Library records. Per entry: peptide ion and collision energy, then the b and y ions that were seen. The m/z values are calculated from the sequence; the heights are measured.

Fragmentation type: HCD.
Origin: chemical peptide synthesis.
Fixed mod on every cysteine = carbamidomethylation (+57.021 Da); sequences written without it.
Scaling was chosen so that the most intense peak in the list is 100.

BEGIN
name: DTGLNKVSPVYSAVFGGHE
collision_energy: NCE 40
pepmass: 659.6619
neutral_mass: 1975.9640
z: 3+
#m/z,rel. int. %,Ion
148.060,21,y1
217.082,24,b2
274.103,10,b3
285.119,86,y2
342.141,37,y3
387.187,9,b4
399.162,78,y4
408.217,4,b8^2+
456.743,15,b9^2+
501.230,13,b5
546.231,100,y5
629.325,8,b6
645.299,37,y6
716.336,19,y7
728.394,26,b7
803.368,32,y8
815.426,44,b8
912.479,5,b9
966.432,13,y9
1011.547,26,b10
END

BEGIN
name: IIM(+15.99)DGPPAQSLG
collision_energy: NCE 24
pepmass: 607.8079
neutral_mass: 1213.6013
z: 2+
#m/z,rel. int. %,Ion
189.123,82,y2
227.175,39,b2
276.155,64,y3
374.211,39,b3
404.214,32,y4
475.251,7,y5
489.238,29,b4
546.259,57,b5
572.304,21,y6
643.312,32,b6
669.357,50,y7
726.378,11,y8
740.365,18,b7
811.402,82,b8
841.405,4,y9
939.460,82,b9
988.440,7,y10
1026.492,100,b10
END

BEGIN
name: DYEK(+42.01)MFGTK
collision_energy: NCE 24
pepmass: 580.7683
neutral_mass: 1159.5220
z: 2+
#m/z,rel. int. %,Ion
147.113,13,y1
248.160,8,y2
279.098,44,b2
305.182,36,y3
377.202,2,y6^2+
408.140,14,b3
441.723,21,y7^2+
452.250,39,y4
523.255,18,y8^2+
578.246,18,b4
583.291,47,y5
709.286,9,b5
753.396,67,y6
856.355,6,b6
882.439,100,y7
913.376,2,b7
END

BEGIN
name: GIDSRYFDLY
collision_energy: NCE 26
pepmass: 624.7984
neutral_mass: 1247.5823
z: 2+
#m/z,rel. int. %,Ion
171.113,11,b2
182.081,55,y1
286.140,4,b3
295.165,25,y2
410.192,3,y3
477.719,12,b8^2+
529.273,6,b5
534.261,8,b9^2+
692.336,7,b6
839.405,19,b7
876.425,2,y6
954.432,100,b8
963.457,8,y7
1067.516,73,b9
1078.484,41,y8
END

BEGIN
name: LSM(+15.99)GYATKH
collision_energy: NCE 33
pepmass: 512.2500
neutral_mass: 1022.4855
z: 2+
#m/z,rel. int. %,Ion
156.077,100,y1
201.123,17,b2
284.172,9,y2
338.674,6,y6^2+
385.219,13,y3
412.192,38,y7^2+
455.708,47,y8^2+
456.257,16,y4
619.320,11,y5
676.341,62,y6
823.377,22,y7
910.409,24,y8
END

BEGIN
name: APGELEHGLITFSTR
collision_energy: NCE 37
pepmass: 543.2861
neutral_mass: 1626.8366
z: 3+
#m/z,rel. int. %,Ion
169.097,13,b2
175.119,14,y1
226.119,2,b3
276.167,5,y2
355.161,2,b4
363.199,20,y3
367.677,5,b7^2+
396.188,8,b8^2+
452.730,2,b9^2+
510.267,36,y4
516.285,43,y9^2+
580.807,4,y10^2+
597.288,2,b6
611.315,100,y5
637.349,9,y11^2+
701.870,5,y12^2+
724.399,67,y6
730.381,38,y13^2+
778.907,9,y14^2+
791.368,4,b8
837.483,23,y7
894.504,84,y8
904.452,5,b9
1031.563,26,y9
1160.606,9,y10
1273.690,1,y11
END

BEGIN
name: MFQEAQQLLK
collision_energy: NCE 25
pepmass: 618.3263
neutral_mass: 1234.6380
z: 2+
#m/z,rel. int. %,Ion
147.113,58,y1
260.197,39,y2
279.116,40,b2
373.281,12,y3
407.175,15,b3
479.272,50,y8^2+
501.340,14,y4
536.217,12,b4
552.806,15,y9^2+
629.398,15,y5
700.435,36,y6
829.478,80,y7
957.536,100,y8
976.456,19,b8
END

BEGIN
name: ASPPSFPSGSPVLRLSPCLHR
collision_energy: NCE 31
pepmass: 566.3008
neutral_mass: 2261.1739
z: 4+
#m/z,rel. int. %,Ion
159.076,6,b2
175.119,9,y1
293.150,3,y4^2+
312.178,6,y2
341.676,5,y5^2+
425.262,6,y3
449.927,41,y11^3+
478.938,5,y12^3+
519.785,3,y8^2+
559.307,19,y15^3+
576.327,20,y9^2+
585.293,3,y4
587.282,5,b6
608.330,4,y16^3+
625.861,18,y10^2+
669.691,7,y18^3+
674.388,100,y11^2+
682.345,6,y5
696.695,2,b20^3+
702.042,23,y19^3+
717.904,9,y12^2+
746.414,24,y13^2+
747.409,9,b15^2+
789.930,24,y14^2+
790.925,8,b16^2+
838.457,30,y15^2+
839.452,16,b17^2+
882.461,1,y7
911.991,3,y16^2+
955.507,4,y17^2+
1004.033,3,y18^2+
END

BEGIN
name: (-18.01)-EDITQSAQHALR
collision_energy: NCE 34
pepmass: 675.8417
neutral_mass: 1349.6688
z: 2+
#m/z,rel. int. %,Ion
175.119,36,y1
227.066,4,b2
288.203,24,y2
340.150,25,b3
348.201,4,y6^2+
359.240,46,y3
391.717,13,y7^2+
441.198,72,b4
455.746,9,y8^2+
496.299,54,y4
506.270,30,y9^2+
562.812,4,y10^2+
569.257,6,b5
624.358,32,y5
656.289,7,b6
695.395,42,y6
782.427,100,y7
910.485,35,y8
992.443,3,b9
1011.533,18,y9
1063.480,3,b10
1176.564,2,b11
END

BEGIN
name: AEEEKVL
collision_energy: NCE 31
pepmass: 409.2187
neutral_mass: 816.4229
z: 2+
#m/z,rel. int. %,Ion
132.102,47,y1
201.087,100,b2
231.170,12,y2
330.130,10,b3
359.265,35,y3
459.172,8,b4
488.308,19,y4
617.350,33,y5
686.336,13,b6
746.393,11,y6
END

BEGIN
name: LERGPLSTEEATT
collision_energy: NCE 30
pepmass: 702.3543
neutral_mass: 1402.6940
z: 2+
#m/z,rel. int. %,Ion
120.066,24,y1
221.113,74,y2
243.134,7,b2
292.150,5,y3
399.235,17,b3
456.257,9,b4
492.261,27,b9^2+
553.309,5,b5
556.783,61,b10^2+
592.301,35,b11^2+
642.825,37,b12^2+
666.393,61,b6
753.425,33,b7
854.473,30,b8
983.516,62,b9
1112.558,74,b10
1183.595,100,b11
END